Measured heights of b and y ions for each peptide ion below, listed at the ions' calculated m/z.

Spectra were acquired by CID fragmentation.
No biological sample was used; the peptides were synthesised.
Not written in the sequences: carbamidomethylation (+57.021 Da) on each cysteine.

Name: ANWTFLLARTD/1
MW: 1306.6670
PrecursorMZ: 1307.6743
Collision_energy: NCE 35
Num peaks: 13
462.231 30 y(4)
575.315 80 y(5)
620.283 30 b(5)
688.399 80 y(6)
733.367 60 b(6)
835.467 110 y(7)
846.451 140 b(7)
917.488 90 b(8)
936.515 110 y(8)
1073.589 999 b(9)
1122.594 210 y(9)
1174.637 899 b(10)
1236.637 60 y(10)

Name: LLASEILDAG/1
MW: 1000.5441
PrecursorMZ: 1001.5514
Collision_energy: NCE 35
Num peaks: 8
488.271 10 y(5)
514.287 70 b(5)
627.371 200 b(6)
704.346 30 y(7)
740.455 200 b(7)
775.383 30 y(8)
855.482 509 b(8)
926.519 999 b(9)

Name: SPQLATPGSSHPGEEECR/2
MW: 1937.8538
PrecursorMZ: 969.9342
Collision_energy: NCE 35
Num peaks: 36
313.151 10 b(3)
335.150 60 y(2)
426.235 30 b(4)
464.192 40 y(3)
497.272 80 b(5)
550.725 10 y(9)(2+)
593.235 70 y(4)
594.241 10 y(10)(2+)
598.320 110 b(6)
622.752 20 y(11)(2+)
671.278 80 y(12)(2+)
722.277 80 y(5)
738.342 20 b(15)(2+)
752.394 10 b(8)
757.320 40 y(14)(2+)
779.299 70 y(6)
813.862 120 y(15)(2+)
839.426 30 b(9)
876.352 709 y(7)
877.892 220 y(16)(2+)
882.878 10 b(17)(2+)
926.458 150 b(10)
1013.411 110 y(8)
1063.517 270 b(11)
1100.443 50 y(9)
1187.475 50 y(10)
1217.591 10 b(13)
1244.496 80 y(11)
1341.549 999 y(12)
1346.634 40 b(14)
1442.596 250 y(13)
1475.676 30 b(15)
1513.634 130 y(14)
1604.719 50 b(16)
1626.718 60 y(15)
1764.749 10 b(17)

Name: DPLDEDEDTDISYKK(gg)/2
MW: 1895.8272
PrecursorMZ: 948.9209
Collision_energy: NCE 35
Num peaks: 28
326.171 50 b(3)
389.251 120 y(2)
441.198 70 b(4)
552.314 120 y(3)
570.241 100 b(5)
639.346 430 y(4)
685.268 80 b(6)
728.826 10 y(11)(2+)
752.430 160 y(5)
786.339 80 y(12)(2+)
814.310 120 b(7)
842.881 100 y(13)(2+)
867.457 90 y(6)
891.407 999 y(14)(2+)
929.337 90 b(8)
968.505 130 y(7)
1030.385 80 b(9)
1083.532 120 y(8)
1145.412 120 b(10)
1212.574 120 y(9)
1258.496 210 b(11)
1327.601 150 y(10)
1345.528 40 b(12)
1456.644 100 y(11)
1508.591 30 b(13)
1571.671 120 y(12)
1636.686 20 b(14)
1684.755 10 y(13)

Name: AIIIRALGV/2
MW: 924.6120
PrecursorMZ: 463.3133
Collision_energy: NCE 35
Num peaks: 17
175.108 270 y(2)
185.128 270 b(2)
288.192 40 y(3)
298.213 170 b(3)
319.721 20 b(6)(2+)
359.229 50 y(4)
371.253 599 y(7)(2+)
376.263 120 b(7)(2+)
404.774 120 b(8)(2+)
411.297 110 b(4)
515.330 200 y(5)
567.398 90 b(5)
628.414 490 y(6)
638.435 80 b(6)
741.498 999 y(7)
751.519 869 b(7)
808.540 100 b(8)

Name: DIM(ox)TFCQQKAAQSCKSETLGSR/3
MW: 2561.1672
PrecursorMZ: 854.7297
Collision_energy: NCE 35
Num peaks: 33
376.154 91 b(3)
477.201 45 b(4)
519.256 45 y(9)(2+)
533.304 136 y(5)
562.772 136 y(10)(2+)
626.801 91 y(11)(2+)
662.347 272 y(6)
697.838 136 y(13)(2+)
719.826 91 b(12)(2+)
749.379 545 y(7)
761.886 272 y(14)(2+)
784.300 45 b(6)
825.915 182 y(15)(2+)
843.358 182 b(14)(2+)
877.474 91 y(8)
889.944 136 y(16)(2+)
907.405 45 b(15)(2+)
969.960 999 y(17)(2+)
1015.442 91 b(17)(2+)
1037.504 136 y(9)
1040.418 45 b(8)
1043.494 726 y(18)(2+)
1094.018 863 y(19)(2+)
1124.536 182 y(10)
1167.535 318 y(20)(2+)
1168.513 91 b(9)
1194.535 136 b(21)(2+)
1239.550 45 b(10)
1252.595 91 y(11)
1310.587 45 b(11)
1323.632 45 y(12)
1394.669 91 y(13)
1438.645 45 b(12)

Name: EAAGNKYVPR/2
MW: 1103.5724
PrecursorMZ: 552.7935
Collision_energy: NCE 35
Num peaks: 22
175.119 165 y(1)
201.087 72 b(2)
272.124 587 b(3)
286.145 41 b(6)(2+)
329.146 51 b(4)
331.703 21 y(5)(2+)
367.677 21 b(7)(2+)
371.240 350 y(3)
388.724 51 y(6)(2+)
417.235 165 y(7)(2+)
443.188 51 b(5)
452.754 803 y(8)(2+)
465.738 31 b(9)(2+)
488.272 422 y(9)(2+)
534.303 999 y(4)
571.283 82 b(6)
662.398 288 y(5)
734.347 93 b(7)
776.441 124 y(6)
833.415 453 b(8)
904.500 258 y(8)
930.468 41 b(9)

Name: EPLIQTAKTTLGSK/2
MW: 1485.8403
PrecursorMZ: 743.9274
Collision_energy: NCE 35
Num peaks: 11
291.166 83 y(3)
403.243 83 y(8)(2+)
574.338 250 y(11)(2+)
606.346 250 y(6)
630.880 166 y(12)(2+)
670.875 83 b(13)(2+)
679.406 999 y(13)(2+)
805.478 250 y(8)
906.525 500 y(9)
1034.584 500 y(10)
1147.668 83 y(11)

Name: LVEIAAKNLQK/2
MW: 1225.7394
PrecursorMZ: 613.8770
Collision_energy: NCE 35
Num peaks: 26
213.160 200 b(2)
275.171 60 y(2)
342.202 370 b(3)
351.219 30 y(6)(2+)
386.737 90 y(7)(2+)
388.255 60 y(3)
420.253 10 b(8)(2+)
443.279 270 y(8)(2+)
455.286 130 b(4)
476.795 20 b(9)(2+)
502.298 340 y(4)
507.801 949 y(9)(2+)
526.324 130 b(5)
540.824 80 b(10)(2+)
557.335 400 y(10)(2+)
597.361 260 b(6)
630.393 270 y(5)
701.430 659 y(6)
725.456 70 b(7)
772.468 999 y(7)
839.499 90 b(8)
885.552 440 y(8)
952.583 150 b(9)
1014.594 470 y(9)
1080.641 290 b(10)
1113.663 20 y(10)

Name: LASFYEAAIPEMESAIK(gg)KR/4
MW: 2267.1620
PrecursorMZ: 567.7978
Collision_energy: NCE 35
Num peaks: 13
434.899 260 y(10)(3+)
472.594 30 y(11)(3+)
473.277 10 y(7)(2+)
519.952 20 y(13)(3+)
651.845 999 y(10)(2+)
695.354 30 y(17)(3+)
708.387 80 y(11)(2+)
711.335 20 b(6)
743.906 40 y(12)(2+)
779.424 20 y(13)(2+)
782.372 30 b(7)
853.409 140 b(8)
966.493 20 b(9)